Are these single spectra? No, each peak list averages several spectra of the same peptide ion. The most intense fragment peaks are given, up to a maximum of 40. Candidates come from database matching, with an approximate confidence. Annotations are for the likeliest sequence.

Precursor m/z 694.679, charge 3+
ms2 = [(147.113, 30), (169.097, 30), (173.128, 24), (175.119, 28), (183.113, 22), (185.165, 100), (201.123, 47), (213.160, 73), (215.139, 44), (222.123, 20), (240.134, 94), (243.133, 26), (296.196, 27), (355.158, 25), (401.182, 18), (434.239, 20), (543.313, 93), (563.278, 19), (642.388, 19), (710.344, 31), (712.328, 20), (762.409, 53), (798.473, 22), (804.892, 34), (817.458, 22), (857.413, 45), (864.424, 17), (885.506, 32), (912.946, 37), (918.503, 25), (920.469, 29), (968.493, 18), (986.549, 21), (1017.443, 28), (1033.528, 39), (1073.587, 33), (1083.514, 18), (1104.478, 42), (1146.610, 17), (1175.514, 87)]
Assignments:
- y1 +K, 147.11
- y6, 712.33
- y9 +AGK, 968.49
- y10 +D, 1083.51
- y15 2+, 864.42
- y16 2+ +P, 912.95
- y4-H2O, 434.24
- y5-H2O, 563.28
- y14-H2O 2+, 804.89
- b2-H2O, 240.13
- b3-H2O 2+, 169.10
- int(PTW[Oxidation]), 401.18
Rank 1: EKPTW[Oxidation]LEVDAGKMEGTFK, 85%
Mods: oxidation on W5
Formula: C93H144N22O30S
Calculated monoisotopic mass: 2081.0139 Da
Cleavages seen: 6 of 17
Protein match: Small ribosomal subunit protein uS4 (rpsD, P0A7V8)

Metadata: The origin of the sample is Escherichia coli. Dissociation method: HCD.